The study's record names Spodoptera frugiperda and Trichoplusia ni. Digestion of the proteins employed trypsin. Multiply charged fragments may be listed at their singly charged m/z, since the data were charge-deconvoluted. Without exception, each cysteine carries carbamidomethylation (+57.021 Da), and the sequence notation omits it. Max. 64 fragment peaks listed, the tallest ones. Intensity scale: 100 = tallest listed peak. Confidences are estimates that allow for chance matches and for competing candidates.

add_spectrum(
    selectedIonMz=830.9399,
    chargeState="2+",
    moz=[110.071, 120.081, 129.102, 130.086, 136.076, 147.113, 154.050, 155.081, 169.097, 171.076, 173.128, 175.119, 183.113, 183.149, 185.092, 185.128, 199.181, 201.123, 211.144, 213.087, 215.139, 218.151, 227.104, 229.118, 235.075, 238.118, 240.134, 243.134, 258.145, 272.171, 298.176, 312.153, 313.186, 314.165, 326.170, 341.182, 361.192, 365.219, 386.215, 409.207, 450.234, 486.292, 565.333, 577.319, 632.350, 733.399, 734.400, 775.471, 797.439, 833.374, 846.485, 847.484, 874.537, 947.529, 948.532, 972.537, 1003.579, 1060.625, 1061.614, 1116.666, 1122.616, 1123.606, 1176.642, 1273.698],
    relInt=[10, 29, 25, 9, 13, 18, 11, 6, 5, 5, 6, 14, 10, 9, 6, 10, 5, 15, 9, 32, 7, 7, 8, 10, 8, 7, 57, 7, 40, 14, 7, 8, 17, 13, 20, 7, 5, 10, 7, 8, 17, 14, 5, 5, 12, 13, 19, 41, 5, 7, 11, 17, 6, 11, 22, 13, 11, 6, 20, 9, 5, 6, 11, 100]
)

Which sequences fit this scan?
{"LSGMPDLTLTFVNPR": 0.99}

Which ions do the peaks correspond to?
175.12 -> y1 +R | 272.17 -> y2 +P | 386.22 -> y3 +N | 632.35 -> y5 +FV | 733.40 -> y6 +T | 846.49 -> y7 +L | 947.53 -> y8 +T | 201.12 -> b2 +LS | 258.15 -> b3 +G | 183.11 -> b2-H2O | 240.13 -> b3-H2O | 173.13 -> a2 | 326.17 -> internal PDL | 120.08 -> imm. F

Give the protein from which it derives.
AP-3 complex subunit mu-1 (LOC118262264, A0A2H1W3L6, Spodoptera frugiperda), residues 210 to 224; it is shared, with other genes numbering 2.